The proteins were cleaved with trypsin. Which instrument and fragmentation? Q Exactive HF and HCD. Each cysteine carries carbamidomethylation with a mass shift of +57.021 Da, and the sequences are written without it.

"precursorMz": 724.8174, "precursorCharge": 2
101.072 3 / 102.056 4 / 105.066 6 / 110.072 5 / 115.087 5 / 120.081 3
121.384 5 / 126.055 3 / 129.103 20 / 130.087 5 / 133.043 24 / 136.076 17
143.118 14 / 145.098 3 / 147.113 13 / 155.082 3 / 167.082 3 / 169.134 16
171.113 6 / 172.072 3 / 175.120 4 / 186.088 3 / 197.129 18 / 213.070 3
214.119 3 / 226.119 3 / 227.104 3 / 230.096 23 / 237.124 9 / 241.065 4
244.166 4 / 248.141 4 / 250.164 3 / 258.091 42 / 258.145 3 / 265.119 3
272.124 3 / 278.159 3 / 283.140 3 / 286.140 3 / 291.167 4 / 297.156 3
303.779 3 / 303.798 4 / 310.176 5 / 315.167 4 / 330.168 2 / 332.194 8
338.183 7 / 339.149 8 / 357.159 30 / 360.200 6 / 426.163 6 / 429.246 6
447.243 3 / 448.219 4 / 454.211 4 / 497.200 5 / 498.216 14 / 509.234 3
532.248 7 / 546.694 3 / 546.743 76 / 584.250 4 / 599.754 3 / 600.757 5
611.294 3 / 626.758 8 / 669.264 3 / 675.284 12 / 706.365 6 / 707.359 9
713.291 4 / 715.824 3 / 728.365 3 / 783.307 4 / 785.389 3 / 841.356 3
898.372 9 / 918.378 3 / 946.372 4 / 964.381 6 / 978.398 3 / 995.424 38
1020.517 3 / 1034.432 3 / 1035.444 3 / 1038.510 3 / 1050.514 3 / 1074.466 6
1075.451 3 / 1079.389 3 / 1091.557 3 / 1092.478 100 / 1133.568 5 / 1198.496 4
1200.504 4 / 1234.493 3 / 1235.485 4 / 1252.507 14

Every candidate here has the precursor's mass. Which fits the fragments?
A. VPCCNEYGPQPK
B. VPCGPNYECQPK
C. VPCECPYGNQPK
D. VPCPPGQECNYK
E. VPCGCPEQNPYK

D, namely VPCPPGQECNYK.

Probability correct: 99%
Labelled peaks:
101.072 Q immonium
102.056 E immonium
129.103 y1-18
130.087 y1-17
133.043 C(cam) immonium
136.076 Y immonium
147.113 y1
155.082 int(PG)
169.134 a2
186.088 int(GQ)
197.129 b2
230.096 int(PC-28)
258.091 int(PC)
283.140 int(PGQ)
310.176 y2
339.149 b3-18
357.159 b3
454.211 b4
498.216 y8^2
509.234 int(PPGQE)
546.743 y9^2
584.250 y4
626.758 y10^2
669.264 int(PPGQEC)
675.284 y11^2
713.291 y5
841.356 y6
898.372 y7
978.398 y8-17
995.424 y8
1074.466 y9-18
1075.451 y9-17
1092.478 y9
1234.493 y10-18
1235.485 y10-17
1252.507 y10